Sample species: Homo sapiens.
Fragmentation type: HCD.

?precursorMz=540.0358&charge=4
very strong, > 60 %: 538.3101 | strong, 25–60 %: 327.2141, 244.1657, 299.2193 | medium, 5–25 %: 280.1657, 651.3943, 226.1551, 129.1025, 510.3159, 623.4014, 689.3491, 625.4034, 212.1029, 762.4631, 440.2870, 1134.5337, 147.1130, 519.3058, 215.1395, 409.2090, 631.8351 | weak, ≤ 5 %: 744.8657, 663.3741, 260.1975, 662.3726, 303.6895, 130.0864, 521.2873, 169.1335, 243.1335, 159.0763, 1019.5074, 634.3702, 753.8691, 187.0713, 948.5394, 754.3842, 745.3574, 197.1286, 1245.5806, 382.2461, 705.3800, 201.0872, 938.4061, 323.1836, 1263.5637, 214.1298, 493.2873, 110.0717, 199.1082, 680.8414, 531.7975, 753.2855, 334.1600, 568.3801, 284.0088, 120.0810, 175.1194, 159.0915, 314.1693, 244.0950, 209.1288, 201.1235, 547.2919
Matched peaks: {"b5": 538.3101, "b3": 327.2141, "y2": 244.1657, "a3": 299.2193, "b6": 651.3943, "y2-H2O": 226.1551, "y1-H2O": 129.1025, "a5": 510.3159, "a6": 623.4014, "y12 2+": 689.3491, "y6": 625.4034, "internal-PN": 212.1029, "y7": 762.4631, "y4": 440.2870, "y1": 147.1130, "internal-IE-CO": 215.1395, "y11 2+": 631.8351, "y13-H2O 2+": 744.8657, "y1-NH3": 130.0864, "b5-NH3": 521.2873, "internal-PV-CO": 169.1335, "internal-IE": 243.1335, "internal-DA-CO": 159.0763, "b6-NH3": 634.3702, "y13 2+": 753.8691, "internal-DA": 187.0713, "y8": 948.5394, "y13-NH3 2+": 745.3574, "internal-PV": 197.1286, "internal-GKPV": 382.2461, "internal-AE": 201.0872, "internal-HGK": 323.1836, "b2": 214.1298, "Imm-H": 110.0717, "y12-NH3 2+": 680.8414, "y9 2+": 531.7975, "y5": 568.3801, "Imm-W": 159.0915, "internal-EN": 244.0950}
Candidate: RGIPNIEDAENWHGKPVPK (prob. 0.99)
Mods: none
Theoretical neutral mass: 2156.1127 Da
Mass error: +0.7 ppm
Cleavages seen: 14 of 18
Protein match: Transketolase-like protein 2 (TKTL2, Q9H0I9)
Location: 250-268
Species: Homo sapiens
Measured neutral mass: 2156.114 Da
Residues the ladder does not order: R1-G2, P4-N5, A9-E10, P16-V17